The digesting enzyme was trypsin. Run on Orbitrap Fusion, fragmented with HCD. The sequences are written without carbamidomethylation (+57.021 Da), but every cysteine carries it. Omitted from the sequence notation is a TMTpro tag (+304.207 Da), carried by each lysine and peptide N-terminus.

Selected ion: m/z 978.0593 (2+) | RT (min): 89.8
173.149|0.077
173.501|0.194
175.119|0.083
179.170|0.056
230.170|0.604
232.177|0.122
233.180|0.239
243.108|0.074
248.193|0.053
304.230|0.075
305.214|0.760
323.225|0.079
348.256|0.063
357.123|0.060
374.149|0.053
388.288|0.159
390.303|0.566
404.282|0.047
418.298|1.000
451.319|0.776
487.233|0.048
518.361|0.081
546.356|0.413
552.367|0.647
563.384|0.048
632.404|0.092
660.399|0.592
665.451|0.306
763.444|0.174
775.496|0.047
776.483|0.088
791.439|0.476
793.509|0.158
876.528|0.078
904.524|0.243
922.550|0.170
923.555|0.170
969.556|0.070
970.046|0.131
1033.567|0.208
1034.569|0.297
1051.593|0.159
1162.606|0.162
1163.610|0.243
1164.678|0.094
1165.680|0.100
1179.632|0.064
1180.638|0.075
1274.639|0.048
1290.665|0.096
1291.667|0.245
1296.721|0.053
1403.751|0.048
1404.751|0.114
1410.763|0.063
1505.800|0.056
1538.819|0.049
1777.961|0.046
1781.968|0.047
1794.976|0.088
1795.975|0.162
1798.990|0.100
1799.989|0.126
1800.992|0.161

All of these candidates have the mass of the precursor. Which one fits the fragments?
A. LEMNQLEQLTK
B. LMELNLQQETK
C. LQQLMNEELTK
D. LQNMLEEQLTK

LQNMLEEQLTK, choice D.

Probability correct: 99%
Annotated peaks:
int QN: 243.108
cleaved tag: 305.214
int QNM: 374.149
a1+: 390.303
b1+: 418.298
y1+: 451.319
int QNML: 487.233
a2+: 518.361
b2+: 546.356
y2+: 552.367
a3+: 632.404
b3+: 660.399
y3+: 665.451
a4+: 763.444
y4-H2O+: 775.496
y4-NH3+: 776.483
b4+: 791.439
y4+: 793.509
a5+: 876.528
b5+: 904.524
y5+: 922.550
y5+ M+1: 923.555
b6+: 1033.567
y6-NH3+: 1034.569
y6+: 1051.593
b7+: 1162.606
y7+: 1164.678
y7+ M+1: 1165.680
b8+: 1290.665
b9+: 1403.751